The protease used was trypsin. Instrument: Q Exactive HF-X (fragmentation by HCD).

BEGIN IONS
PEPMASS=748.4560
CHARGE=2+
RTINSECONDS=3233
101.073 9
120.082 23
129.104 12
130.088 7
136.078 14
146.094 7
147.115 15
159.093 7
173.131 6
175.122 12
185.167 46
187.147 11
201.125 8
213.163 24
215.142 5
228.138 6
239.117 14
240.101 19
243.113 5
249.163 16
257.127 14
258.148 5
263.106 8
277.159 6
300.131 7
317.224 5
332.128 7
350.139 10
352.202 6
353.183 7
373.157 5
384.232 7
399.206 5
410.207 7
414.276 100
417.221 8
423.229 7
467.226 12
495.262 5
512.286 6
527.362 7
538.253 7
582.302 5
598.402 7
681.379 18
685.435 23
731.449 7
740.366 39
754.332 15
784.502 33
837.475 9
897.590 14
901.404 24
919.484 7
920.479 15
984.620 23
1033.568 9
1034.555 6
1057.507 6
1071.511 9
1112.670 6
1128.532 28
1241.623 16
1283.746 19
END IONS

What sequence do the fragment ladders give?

At charge 2+, a precursor m/z of 748.4560 gives a neutral mass of 1494.897 Da.

y fragments, read from the C-terminus, starting with one water and one proton (19.018):
y1 147.115: +128.097 = K
y3 317.224: +170.109 = a gap, perhaps A + V, or G + L/I
y4 414.276: +97.052 = P
y5 527.362: +113.086 = L/I
y6 598.402: +71.040 = A
y7 685.435: +87.033 = S
y8 784.502: +99.067 = V
y9 897.590: +113.088 = L/I
y10 984.620: +87.030 = S
y11 1112.670: +128.050 = Q
y13 1283.746: +171.076 = a gap, perhaps G + N
Whole peptide (MH+) minus the last y ion: 212.16 = a gap, perhaps L/I + V

b series from the N-terminal end, starting value H+ (1.007):
b2 213.163: +212.156 = a gap, perhaps L/I + V
b4 384.232: +171.069 = a gap, perhaps G + N
b5 512.286: +128.054 = Q

Putting the steps together: [gap 212.156][gap 171.069]QSLVSALP[gap 170.109]K. This is not a full sequence. L = Leu or Ile.

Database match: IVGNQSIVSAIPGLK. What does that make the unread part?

212.156: IV, 212.152 by calculation
171.069: GN, 171.064 by calculation
170.109: GL, 170.106 by calculation
Peptide mass: 1494.877 Da (calculated).

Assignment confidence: confident, 99%
Ions assigned:
| m/z | ion |
|---|---|
| 101.073 | Q immonium |
| 129.104 | y1-H2O |
| 130.088 | y1-NH3 |
| 147.115 | y1 |
| 173.131 | int SI-CO |
| 185.167 | a2 |
| 201.125 | int SI |
| 213.163 | b2 |
| 243.113 | int NQ |
| 258.148 | int VSA |
| 317.224 | y3 |
| 384.232 | b4 |
| 399.206 | int VGNQ |
| 414.276 | y4 |
| 495.262 | b5-NH3 |
| 512.286 | b5 |
| 527.362 | y5 |
| 582.302 | b6-NH3 |
| 598.402 | y6 |
| 685.435 | y7 |
| 784.502 | y8 |
| 897.590 | y9 |
| 984.620 | y10 |
| 1112.670 | y11 |
| 1283.746 | y13 |
Another precursor seems to contribute: QQLGGLFTDDFEK, 2+, precursor 749.37. Ions: b2 257.127, y3 423.229, y6 754.332, y7 901.404, y9 1071.511, y10 1128.532, y11 1241.623